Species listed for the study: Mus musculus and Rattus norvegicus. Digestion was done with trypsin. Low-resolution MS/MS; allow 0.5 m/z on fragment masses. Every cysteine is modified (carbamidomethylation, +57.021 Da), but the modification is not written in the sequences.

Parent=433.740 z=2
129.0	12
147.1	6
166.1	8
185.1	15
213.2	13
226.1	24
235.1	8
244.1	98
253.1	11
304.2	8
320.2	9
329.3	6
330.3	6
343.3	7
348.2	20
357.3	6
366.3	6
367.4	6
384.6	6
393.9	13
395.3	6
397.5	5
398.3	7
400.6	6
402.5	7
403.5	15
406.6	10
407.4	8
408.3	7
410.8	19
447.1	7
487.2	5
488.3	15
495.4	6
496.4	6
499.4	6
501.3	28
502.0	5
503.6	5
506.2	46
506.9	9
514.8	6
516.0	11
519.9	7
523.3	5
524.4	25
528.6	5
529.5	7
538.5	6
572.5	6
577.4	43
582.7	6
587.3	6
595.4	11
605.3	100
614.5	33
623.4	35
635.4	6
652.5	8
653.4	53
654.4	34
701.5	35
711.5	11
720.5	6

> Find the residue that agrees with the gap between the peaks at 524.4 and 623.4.
The spacing comes out at 99.0. That corresponds to valine (V), residue mass 99.1.

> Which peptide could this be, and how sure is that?
[Formyl]-HSISAVPK (high)

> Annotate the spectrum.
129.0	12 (y1-H2O)
147.1	6 (y1)
166.1	8 (b1)
185.1	15 (?)
213.2	13 (?)
226.1	24 (y2-H2O)
235.1	8 (b2-H2O)
244.1	98 (y2)
253.1	11 (b2)
304.2	8 (?)
320.2	9 (?)
329.3	6 (?)
330.3	6 (?)
343.3	7 (y3)
348.2	20 (b3-H2O)
357.3	6 (?)
366.3	6 (b3)
367.4	6 (?)
384.6	6 (?)
393.9	13 (?)
395.3	6 (?)
397.5	5 (?)
398.3	7 (?)
400.6	6 (?)
402.5	7 (?)
403.5	15 (?)
406.6	10 (?)
407.4	8 (?)
408.3	7 (?)
410.8	19 (?)
447.1	7 (?)
487.2	5 (?)
488.3	15 (?)
495.4	6 (?)
496.4	6 (?)
499.4	6 (?)
501.3	28 (y5)
502.0	5 (?)
503.6	5 (?)
506.2	46 (?)
506.9	9 (?)
514.8	6 (?)
516.0	11 (?)
519.9	7 (?)
523.3	5 (?)
524.4	25 (b5)
528.6	5 (?)
529.5	7 (?)
538.5	6 (?)
572.5	6 (?)
577.4	43 (?)
582.7	6 (?)
587.3	6 (?)
595.4	11 (a6)
605.3	100 (b6-H2O)
614.5	33 (y6)
623.4	35 (b6)
635.4	6 (?)
652.5	8 (?)
653.4	53 (?)
654.4	34 (?)
701.5	35 (y7)
711.5	11 (?)
720.5	6 (b7)

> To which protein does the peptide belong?
Semaphorin-6D (Sema6d, Q76KF0, Mus musculus), residues 972 to 979 (not unique: other genes encoding it, 2).

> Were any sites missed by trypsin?
Missed sites: 0.

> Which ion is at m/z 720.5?
The ion b7 accounts for m/z 720.5: the first 7 residues (HSISAVP), charge 1+.

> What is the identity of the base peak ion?
Identity of m/z 605.3: b6-H2O - the first 6 residues (HSISAV), charge 1+ after loss of water.